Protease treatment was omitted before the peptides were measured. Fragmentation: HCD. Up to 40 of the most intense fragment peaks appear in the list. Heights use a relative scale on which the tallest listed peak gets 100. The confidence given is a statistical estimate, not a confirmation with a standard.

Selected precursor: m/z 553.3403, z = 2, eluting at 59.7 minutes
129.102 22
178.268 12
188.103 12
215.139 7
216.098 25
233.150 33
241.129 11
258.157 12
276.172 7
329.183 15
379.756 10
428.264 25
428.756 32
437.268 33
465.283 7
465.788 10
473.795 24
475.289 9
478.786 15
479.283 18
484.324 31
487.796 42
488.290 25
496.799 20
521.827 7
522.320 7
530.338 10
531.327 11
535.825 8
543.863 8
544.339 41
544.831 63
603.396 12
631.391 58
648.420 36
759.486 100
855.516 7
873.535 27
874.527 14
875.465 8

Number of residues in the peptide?
It has 9 residues.

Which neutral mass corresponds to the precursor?
(m/z − 1.00728) × 2 = 1104.666 Da.

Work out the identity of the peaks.
mz,ion
233.150,y2 +TL
475.289,y4 +KN
258.157,b2 +TR
484.324,b4 +IL
631.391,b5 +F
759.486,b6 +K
873.535,b7 +N
437.268,b7^2
487.796,b8^2 +T
215.139,y2-18
329.183,y3-18
241.129,b2-17
855.516,b7-18
428.264,b7-18^2
428.756,b7-17^2
478.786,b8-18^2
479.283,b8-17^2
603.396,a5
544.339,parent-18^2
544.831,parent-17^2
188.103,internal NT-28
216.098,internal NT
276.172,internal FK

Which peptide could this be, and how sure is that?
TRILFKNTL (0.99)

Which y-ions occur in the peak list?
y2 and y4.

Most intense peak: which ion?
The peak at m/z 759.486 is b6: the first 6 residues (TRILFK), charge 1+.

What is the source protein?
Sorting nexin-14 (SNX14, Q9Y5W7), residues 815 to 823.